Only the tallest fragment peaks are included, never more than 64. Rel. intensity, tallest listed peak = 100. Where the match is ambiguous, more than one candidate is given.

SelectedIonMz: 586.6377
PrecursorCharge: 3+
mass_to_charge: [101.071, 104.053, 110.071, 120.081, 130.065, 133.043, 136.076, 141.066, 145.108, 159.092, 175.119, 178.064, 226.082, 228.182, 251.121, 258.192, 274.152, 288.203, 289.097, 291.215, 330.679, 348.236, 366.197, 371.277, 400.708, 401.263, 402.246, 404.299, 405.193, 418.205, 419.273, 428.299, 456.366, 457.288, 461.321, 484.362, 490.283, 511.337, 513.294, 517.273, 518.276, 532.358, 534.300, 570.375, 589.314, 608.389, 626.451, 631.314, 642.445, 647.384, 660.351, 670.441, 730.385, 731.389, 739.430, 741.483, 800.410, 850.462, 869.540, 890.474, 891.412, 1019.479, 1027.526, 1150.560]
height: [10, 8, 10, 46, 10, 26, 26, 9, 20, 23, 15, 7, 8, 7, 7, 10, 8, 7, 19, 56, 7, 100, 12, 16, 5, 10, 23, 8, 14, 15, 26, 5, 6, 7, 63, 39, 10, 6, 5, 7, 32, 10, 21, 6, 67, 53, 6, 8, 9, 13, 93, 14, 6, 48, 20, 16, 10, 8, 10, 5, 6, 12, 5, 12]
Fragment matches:
y1	291.215
y2	348.236
y3	461.321
y4	608.389
y5	739.430
y7	1027.526
b1	274.152
b2	405.193
b3	518.276
b4	589.314
b5	660.351
b6	731.389
b7	891.412
b8	1019.479
y6-NH3	850.462
a3	490.283
internal C(+57.02)Q	289.097
Imm-Q	101.071
Imm-M	104.053
Imm-F	120.081
Imm-C(cam)	133.043
cleaved tag	145.108
Best match: (+144.10)-EMLAAAC(+57.02)QMFLGK(+144.10), 99%
Matched intensity: 60%
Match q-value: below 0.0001
Precursor neutral mass: 1756.891 Da

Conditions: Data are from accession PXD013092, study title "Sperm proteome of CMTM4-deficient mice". Sample species: Mus musculus. Sample conditions: material: sperm; itraq mix: Cmtm4 knockout and wild type. Enzymatic digestion was performed using trypsin. For these measurements the instrument was Q Exactive.